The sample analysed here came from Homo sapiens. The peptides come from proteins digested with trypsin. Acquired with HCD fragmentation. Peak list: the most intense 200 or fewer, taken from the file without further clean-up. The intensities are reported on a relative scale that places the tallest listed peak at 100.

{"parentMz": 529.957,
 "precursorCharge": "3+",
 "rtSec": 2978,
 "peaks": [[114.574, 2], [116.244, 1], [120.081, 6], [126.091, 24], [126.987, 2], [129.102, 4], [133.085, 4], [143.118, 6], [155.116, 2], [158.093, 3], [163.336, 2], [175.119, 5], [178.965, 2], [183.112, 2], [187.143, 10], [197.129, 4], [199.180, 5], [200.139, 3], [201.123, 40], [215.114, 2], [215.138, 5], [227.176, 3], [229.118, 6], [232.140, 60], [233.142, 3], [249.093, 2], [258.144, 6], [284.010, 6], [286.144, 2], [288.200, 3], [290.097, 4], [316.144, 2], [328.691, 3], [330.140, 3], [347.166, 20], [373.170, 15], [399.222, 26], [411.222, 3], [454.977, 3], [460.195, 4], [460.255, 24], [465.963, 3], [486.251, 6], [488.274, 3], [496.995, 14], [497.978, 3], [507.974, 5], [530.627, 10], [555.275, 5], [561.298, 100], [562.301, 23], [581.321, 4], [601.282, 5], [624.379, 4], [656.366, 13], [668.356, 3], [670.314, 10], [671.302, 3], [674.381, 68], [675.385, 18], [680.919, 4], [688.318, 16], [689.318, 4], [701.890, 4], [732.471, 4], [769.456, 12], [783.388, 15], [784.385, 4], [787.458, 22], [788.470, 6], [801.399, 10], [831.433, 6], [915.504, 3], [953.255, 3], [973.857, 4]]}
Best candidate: [+42.0106]-DIKSDSILLTLDGR (90%); else DIK[+42.0106]SDSILLTLDGR (5%)
The fragments leave the site open.
Molecular formula: C68H118N18O25; Calculated mass: 1586.8516 Da; Share of listed intensity explained: 73%; Bond coverage: 11 of 13; Protein match: Serine/threonine-protein kinase PAK 6 (PAK6, Q9NQU5); Precursor neutral mass: 1586.849 Da
Assignments, assuming the first:
mz,ion
175.119,y1
232.140,y2
347.166,y3
460.255,y4
561.298,y5
674.381,y6
787.458,y7
399.222,b3
486.251,b4
601.282,b5
688.318,b6
801.399,b7
158.093,y1-NH3
215.114,y2-NH3
330.140,y3-NH3
656.366,y6-H2O
328.691,y6-H2O 2+
769.456,y7-H2O
783.388,b7-H2O
183.112,internal SI-H2O
187.143,internal LT-CO
197.129,internal LT-H2O
199.180,internal IL-CO
201.123,internal SI
215.138,internal LT
227.176,internal IL
229.118,internal LD
290.097,internal SDS
233.142,y2 M+1
562.301,y5 M+1
675.385,y6 M+1
689.318,b6 M+1
784.385,b7-H2O M+1